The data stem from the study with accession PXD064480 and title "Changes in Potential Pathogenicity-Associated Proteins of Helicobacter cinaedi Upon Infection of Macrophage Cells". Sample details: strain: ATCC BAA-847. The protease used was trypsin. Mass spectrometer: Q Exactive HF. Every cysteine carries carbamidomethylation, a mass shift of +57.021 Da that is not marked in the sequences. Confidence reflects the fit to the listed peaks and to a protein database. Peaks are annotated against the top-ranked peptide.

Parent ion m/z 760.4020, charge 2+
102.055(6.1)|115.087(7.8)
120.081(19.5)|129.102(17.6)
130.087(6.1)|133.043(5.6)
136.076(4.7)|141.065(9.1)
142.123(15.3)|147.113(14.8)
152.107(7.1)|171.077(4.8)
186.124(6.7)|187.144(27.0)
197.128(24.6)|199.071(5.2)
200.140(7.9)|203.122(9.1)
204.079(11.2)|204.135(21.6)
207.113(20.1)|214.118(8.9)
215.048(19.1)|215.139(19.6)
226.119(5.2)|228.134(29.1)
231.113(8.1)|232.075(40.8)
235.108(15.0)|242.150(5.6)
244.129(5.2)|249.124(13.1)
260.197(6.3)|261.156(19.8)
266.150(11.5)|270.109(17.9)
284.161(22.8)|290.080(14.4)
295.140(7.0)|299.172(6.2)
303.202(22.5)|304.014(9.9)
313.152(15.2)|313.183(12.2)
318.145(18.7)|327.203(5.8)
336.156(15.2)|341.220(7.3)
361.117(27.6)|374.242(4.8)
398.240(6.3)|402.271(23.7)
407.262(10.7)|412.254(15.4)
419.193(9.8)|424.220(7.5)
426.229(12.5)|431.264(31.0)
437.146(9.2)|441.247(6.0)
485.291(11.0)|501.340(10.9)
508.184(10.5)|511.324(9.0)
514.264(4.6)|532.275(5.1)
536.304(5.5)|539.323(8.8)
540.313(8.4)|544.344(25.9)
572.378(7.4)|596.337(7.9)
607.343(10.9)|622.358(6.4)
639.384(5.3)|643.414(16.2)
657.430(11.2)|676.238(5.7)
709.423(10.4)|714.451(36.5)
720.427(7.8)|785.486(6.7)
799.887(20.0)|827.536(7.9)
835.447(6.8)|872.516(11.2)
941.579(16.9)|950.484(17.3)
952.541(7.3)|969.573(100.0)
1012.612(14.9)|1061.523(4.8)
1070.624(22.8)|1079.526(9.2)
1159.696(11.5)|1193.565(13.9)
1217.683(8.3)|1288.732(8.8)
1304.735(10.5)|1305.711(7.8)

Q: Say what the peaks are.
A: b2 (232.075), y8 (714.451), b3 (361.117), y4 (402.271), y3 (303.202), y2 (204.135), Imm-F (120.081), y1-H2O (129.102), y10 (941.579), y7 (643.414), y11 (1012.612), y1 (147.113), y12 (1159.696), a2 (204.079), y5 (501.340), b4 (508.184), int(CEF) (437.146), int(AAA) (214.118), y13 (1288.732), y9 (827.536), y6 (572.378), int(AAVV) (341.220), y2-H2O (186.124), int(ANI) (299.172), Imm-E (102.055), y1-NH3 (130.087), int(IAAA) (327.203), b6-NH3 (676.238), int(AAV) (242.150), Imm-C(cam) (133.043)

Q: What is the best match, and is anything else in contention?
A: ACEFANIAAAVVVGK - 0.99
Likely co-fragmented peptide: LTSFTPSQILGLNK, 2+, precursor 759.93. Ions: b2 (215.139), y2 (261.156), y3 (374.242), y4 (431.264), y5 (544.344), y6 (657.430), y7 (785.486), y8 (872.516), y9 (969.573), y10 (1070.624), y11 (1217.683)